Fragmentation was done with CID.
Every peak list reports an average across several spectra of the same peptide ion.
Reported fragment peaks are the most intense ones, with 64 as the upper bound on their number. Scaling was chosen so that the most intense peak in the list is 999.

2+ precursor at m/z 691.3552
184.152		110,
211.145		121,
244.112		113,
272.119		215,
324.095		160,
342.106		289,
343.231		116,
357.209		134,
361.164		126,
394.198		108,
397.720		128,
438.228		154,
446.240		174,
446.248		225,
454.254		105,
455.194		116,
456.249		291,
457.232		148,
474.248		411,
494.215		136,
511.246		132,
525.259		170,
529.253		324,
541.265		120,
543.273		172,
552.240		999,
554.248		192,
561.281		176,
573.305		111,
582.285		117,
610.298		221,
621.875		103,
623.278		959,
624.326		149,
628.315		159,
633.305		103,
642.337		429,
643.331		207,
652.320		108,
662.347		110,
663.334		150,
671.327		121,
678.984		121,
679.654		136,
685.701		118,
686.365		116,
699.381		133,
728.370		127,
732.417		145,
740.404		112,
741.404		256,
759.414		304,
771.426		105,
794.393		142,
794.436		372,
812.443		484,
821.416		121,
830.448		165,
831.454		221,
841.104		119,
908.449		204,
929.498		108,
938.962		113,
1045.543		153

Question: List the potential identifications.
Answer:
#1 STTAISVVAPIC[Carbamidomethyl]Y (99%)

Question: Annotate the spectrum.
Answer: y4 at 552.240 | y5 at 623.278 | b9-H2O at 812.443 | b7-H2O at 642.337 | b5 at 474.248 | b8 at 759.414 | y2 at 342.106 | b8-H2O at 741.404 | a5 at 446.248 | b3-H2O at 272.119 | b7-H2O iso1 at 643.331 | y8 at 908.449 | b6 at 561.281 | b6-H2O at 543.273 | b9 at 830.448 | y2-H2O at 324.095 | int SVVA at 357.209 | b4 at 361.164 | int PI at 211.145 | y7 at 821.416 | y3 at 455.194

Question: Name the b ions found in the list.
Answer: b4, b5, b6, b8 and b9.